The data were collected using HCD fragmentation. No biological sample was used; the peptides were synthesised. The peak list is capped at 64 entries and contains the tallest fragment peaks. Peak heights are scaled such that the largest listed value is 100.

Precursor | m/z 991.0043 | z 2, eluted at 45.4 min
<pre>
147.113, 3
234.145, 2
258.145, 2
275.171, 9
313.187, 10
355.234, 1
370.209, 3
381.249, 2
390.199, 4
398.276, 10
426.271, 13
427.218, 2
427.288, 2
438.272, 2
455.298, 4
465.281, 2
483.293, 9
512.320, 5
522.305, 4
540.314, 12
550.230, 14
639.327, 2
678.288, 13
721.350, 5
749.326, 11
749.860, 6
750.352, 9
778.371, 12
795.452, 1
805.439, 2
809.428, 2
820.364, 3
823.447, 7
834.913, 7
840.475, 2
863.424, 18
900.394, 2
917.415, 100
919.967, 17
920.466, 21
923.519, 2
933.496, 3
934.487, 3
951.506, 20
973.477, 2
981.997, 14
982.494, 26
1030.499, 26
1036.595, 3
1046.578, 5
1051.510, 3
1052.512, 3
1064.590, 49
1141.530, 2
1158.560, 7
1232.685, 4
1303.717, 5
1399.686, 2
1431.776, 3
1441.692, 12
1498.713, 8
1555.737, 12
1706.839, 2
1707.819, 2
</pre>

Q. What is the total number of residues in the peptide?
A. 19 amino acid residues.

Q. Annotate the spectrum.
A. [(147.113, "y1+ +K"), (275.171, "y2+ +Q"), (390.199, "y3+ +D"), (550.230, "y4+ +C[Carbamidomethyl]"), (678.288, "y5+ +Q"), (749.326, "y6+ +A"), (820.364, "y7+ +A"), (917.415, "y8+ +P"), (1030.499, "y9+ +L"), (1158.560, "y10+ +Q"), (1441.692, "y12+ +PW"), (721.350, "y12++"), (1498.713, "y13+ +G"), (749.860, "y13++"), (1555.737, "y14+ +G"), (778.371, "y14++"), (834.913, "y15++ +L"), (863.424, "y16++ +G"), (919.967, "y17++ +L"), (313.187, "b4+"), (426.271, "b5+ +L"), (483.293, "b6+ +G"), (540.314, "b7+ +G"), (823.447, "b9+ +PW"), (951.506, "b10+ +Q"), (1064.590, "b11+ +L"), (1232.685, "b13+ +PA"), (1303.717, "b14+ +A"), (1431.776, "b15+ +Q"), (1706.839, "b17+ +C[Carbamidomethyl]D"), (258.145, "y2-NH3+"), (900.394, "y8-NH3+"), (1141.530, "y10-NH3+"), (1707.819, "y16-H2O+"), (465.281, "b6-H2O+"), (522.305, "b7-H2O+"), (805.439, "b9-H2O+"), (933.496, "b10-H2O+"), (934.487, "b10-NH3+"), (1046.578, "b11-H2O+"), (398.276, "a5+"), (455.298, "a6+"), (512.320, "a7+"), (795.452, "a9+"), (1036.595, "a11+"), (981.997, "prec-H2O++"), (982.494, "prec-NH3++"), (355.234, "int ALGL"), (920.466, "y17++ 13C")]

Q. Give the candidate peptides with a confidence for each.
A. AALGLGGPWQLPAAQC[Carbamidomethyl]DQK
Confidence in the match: 99%